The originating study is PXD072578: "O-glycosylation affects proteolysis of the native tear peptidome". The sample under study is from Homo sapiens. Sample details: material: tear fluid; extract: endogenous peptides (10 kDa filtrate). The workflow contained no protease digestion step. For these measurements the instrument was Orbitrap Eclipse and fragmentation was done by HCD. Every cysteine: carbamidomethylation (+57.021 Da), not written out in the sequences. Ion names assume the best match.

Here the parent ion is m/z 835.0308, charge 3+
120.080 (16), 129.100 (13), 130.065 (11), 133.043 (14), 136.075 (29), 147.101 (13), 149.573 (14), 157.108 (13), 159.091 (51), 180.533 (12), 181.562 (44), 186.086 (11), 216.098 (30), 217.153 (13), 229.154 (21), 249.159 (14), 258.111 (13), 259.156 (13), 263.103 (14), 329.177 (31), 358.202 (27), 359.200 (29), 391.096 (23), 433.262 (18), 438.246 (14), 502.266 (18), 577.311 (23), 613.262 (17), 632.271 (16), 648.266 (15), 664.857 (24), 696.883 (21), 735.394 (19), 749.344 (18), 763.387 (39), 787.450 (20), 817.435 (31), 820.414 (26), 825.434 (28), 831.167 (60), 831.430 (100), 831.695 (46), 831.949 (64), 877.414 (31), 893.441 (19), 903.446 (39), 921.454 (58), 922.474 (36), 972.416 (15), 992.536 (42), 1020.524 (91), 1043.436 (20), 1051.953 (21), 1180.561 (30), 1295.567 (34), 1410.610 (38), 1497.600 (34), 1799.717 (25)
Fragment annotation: 133.043: immonium C(cam), 136.075: immonium Y, 159.091: immonium W, 217.153: y2, 249.159: a2, 433.262: b3, 577.311: b5, 735.394: a6, 763.387: b6, 820.414: b7, 903.446: b8-H2O, 921.454: b8, 992.536: a9, 1020.524: b9, 1180.561: b10, 1295.567: b11, 1410.610: b12
Possible sequences:
#1 LYRGSWGTVCDDSWDTSDANVV	90%
Modified residues: only the fixed ones
Formula: C107H155N29O39S
Monoisotopic mass: 2502.0758 Da
Mass error: -2.1 ppm
Intensity explained: 36%
Source protein: Scavenger receptor cysteine-rich domain-containing protein DMBT1 (DMBT1, Q9UGM3)
Taxon: Homo sapiens
Measured neutral mass: 2502.071 Da
Order taken from the database: L1-R3, G4-S5, S13-N20